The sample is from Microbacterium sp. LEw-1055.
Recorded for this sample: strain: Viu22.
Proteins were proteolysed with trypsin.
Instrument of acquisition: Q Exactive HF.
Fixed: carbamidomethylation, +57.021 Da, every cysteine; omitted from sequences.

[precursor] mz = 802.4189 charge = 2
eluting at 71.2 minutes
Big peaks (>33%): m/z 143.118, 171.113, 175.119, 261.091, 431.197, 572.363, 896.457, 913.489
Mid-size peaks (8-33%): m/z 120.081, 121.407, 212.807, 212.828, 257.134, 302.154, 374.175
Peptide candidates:
  AVMELFPEDAGLRR - 0.90
Modified residues: none; Monoisotopic mass: 1602.8188 Da; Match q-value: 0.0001; Neutral mass: 1602.823 Da
Fragment annotation:
m/z 175.119: y1
m/z 572.363: y5
m/z 913.489: y8
m/z 171.113: b2
m/z 302.154: b3
m/z 431.197: b4
m/z 896.457: y8-NH3
m/z 143.118: a2
m/z 261.091: internal-ME
m/z 374.175: internal-MEL
m/z 120.081: imm(F)